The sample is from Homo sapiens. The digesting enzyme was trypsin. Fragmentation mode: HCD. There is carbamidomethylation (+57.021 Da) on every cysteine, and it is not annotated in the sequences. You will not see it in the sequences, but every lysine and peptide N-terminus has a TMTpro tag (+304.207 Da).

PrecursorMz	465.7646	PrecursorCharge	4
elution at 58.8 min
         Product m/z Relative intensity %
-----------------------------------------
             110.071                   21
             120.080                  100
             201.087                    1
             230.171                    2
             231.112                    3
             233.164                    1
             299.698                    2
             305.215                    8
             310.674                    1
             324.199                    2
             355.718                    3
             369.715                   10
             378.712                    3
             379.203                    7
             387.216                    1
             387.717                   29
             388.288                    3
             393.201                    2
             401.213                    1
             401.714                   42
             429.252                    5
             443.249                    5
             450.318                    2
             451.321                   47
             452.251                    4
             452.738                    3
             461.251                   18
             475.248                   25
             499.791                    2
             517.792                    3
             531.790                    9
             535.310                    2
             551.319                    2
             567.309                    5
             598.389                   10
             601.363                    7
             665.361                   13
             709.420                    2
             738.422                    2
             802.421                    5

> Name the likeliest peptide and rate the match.
M[Oxidation]VNHFIAEFK [confident, 99%]

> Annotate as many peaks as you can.
120.080 = Imm-F, 451.321 = y1, 401.714 = b4(2+), 475.248 = b5(2+), 110.071 = Imm-H, 665.361 = b3, 598.389 = y2, 531.790 = b6(2+), 305.215 = cleaved tag, 601.363 = b3-64, 802.421 = b4, 567.309 = b7(2+), 452.251 = b1, 299.698 = y2(2+), 738.422 = b4-64, 551.319 = b2, 393.201 = b4-17(2+), 709.420 = y3-18, 201.087 = int(AE)

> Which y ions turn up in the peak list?
y1 and y2.